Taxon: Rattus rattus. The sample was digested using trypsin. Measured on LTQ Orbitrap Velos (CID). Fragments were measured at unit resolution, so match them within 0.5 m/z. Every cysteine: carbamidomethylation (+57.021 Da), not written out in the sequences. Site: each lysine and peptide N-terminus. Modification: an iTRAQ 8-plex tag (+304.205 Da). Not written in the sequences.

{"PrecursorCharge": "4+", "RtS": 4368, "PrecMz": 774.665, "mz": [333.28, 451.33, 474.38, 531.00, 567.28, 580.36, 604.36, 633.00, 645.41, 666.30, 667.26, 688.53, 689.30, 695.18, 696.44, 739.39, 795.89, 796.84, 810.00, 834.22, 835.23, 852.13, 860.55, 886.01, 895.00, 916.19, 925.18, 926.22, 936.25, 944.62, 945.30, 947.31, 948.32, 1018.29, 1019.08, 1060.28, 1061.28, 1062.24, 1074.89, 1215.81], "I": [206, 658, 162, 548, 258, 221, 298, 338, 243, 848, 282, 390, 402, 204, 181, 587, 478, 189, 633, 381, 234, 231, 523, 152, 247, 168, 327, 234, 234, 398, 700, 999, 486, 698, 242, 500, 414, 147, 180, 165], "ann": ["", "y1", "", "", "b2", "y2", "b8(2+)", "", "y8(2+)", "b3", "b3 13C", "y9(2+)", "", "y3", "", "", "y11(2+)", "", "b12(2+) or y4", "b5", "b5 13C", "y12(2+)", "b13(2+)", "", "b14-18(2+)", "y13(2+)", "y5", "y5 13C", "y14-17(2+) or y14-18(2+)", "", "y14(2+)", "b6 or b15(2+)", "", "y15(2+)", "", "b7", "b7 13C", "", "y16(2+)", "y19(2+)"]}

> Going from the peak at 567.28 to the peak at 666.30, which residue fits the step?
Observed 99.02, residue mass 99.07, matched to valine (V).

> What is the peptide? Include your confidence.
VYVPALIFGQLLTSSNYDDDEK, probability 0.99

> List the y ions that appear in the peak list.
y1, y2, y3, y5, y8, y9, y11, y12, y13, y14, y15, y16 and y19.

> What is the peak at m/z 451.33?
It is y1 at m/z 451.33: the last residue (K), charge 1+.

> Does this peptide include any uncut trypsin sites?
No site was missed.

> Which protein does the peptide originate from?
DNA topoisomerase 2 (Top2b, A0A8I5Y7L4, Rattus norvegicus), residues 144 to 165; number of other genes with the same peptide: 1.